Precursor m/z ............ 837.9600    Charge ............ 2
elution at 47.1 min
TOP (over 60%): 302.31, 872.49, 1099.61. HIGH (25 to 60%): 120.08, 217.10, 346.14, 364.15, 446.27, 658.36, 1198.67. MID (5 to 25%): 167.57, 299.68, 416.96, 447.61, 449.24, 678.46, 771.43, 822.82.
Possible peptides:
* FSEIVNLTLPDGTIR 99%
Elemental formula: C75H123N19O24; Monoisotopic mass: 1673.8988 Da; Error: +3.9 ppm; Intensity explained: 64%; Backbone bonds with an ion: 7 of 14; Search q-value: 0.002; Protein match: Vacuolar proton pump subunit B (G6F51_008970, A0A9P7BSX9); Position in protein: 51-65; Order taken from the database: F1-E3, N6-L7, P10-D11, G12-R15
Fragment annotation: y4 (446.27) | y6 (658.36) | y7 (771.43) | y8 (872.49) | y10 (1099.61) | y11 (1198.67) | b3 (364.15) | b2-18 (217.10) | b3-18 (346.14) | imm. F (120.08)

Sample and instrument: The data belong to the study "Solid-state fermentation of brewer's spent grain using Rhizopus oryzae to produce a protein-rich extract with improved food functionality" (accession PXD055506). The study's record names Hordeum vulgare and Rhizopus arrhizus. Proteins extracted in iST PreOmics Lyse buffer with focused ultrasonication, digested with the iST PreOmics kit; LC-MS/MS on a Q Exactive HF. Experimental condition: treatment: solid-state fermentation with Rhizopus oryzae; material: brewer's spent grain. The proteins were cleaved with trypsin. MS2 spectra: HCD, acquired on Q Exactive HF.